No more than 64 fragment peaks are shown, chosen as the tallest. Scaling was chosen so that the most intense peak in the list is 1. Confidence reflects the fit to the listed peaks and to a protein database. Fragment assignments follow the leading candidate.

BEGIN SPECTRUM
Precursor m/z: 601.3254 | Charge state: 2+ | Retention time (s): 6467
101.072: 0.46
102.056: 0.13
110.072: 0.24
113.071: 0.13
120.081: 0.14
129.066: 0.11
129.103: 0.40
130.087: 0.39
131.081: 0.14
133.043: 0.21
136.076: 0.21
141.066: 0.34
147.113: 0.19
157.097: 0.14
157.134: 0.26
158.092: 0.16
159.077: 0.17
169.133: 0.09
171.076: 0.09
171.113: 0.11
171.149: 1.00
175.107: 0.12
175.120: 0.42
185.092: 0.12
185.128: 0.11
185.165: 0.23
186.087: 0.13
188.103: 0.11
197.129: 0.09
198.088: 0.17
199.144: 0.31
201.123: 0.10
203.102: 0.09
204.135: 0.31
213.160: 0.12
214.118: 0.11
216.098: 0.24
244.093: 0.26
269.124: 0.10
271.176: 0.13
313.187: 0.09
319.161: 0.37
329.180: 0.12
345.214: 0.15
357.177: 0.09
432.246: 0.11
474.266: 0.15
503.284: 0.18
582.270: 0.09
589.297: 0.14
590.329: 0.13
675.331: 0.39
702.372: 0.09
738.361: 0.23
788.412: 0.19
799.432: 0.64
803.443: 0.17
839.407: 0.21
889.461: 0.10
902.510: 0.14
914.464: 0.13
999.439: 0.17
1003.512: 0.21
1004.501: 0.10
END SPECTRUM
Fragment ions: 147.113 (y1 +K), 204.135 (y2 +G), 319.161 (y3 +D), 432.246 (y4 +I), 503.284 (y5 +A), 675.331 (y7 +GD), 788.412 (y8 +L), 889.461 (y9 +T), 1003.512 (y10 +N), 199.144 (b2 +VV), 313.187 (b3 +N), 129.103 (y1-H2O), 130.087 (y1-NH3), 171.149 (a2), 244.093 (internal-GDA), 329.180 (internal-NTL), 357.177 (internal-LGDA)
Candidate sequences: {"VVNTLGDAIDGK": "99%"}
Mods: none | Chemical formula: C51H88N14O19 | Calculated monoisotopic mass: 1200.6350 Da | Mass error: +1.0 ppm | Matched intensity: 37% | Backbone bonds with an ion: 9 of 11 | Protein: ATP synthase subunit alpha (atpA, Q7WEM7) | Protein positions: 107-118 | Taxon: Bordetella bronchiseptica | Precursor neutral mass: 1200.636 Da | Residues whose order the peaks leave open: G6-D7

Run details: Taxon: Bordetella bronchiseptica. Sample conditions: material: cells; medium: Stainer-Scholte medium. Digestion enzyme: trypsin. Note that the instrument was Q Exactive.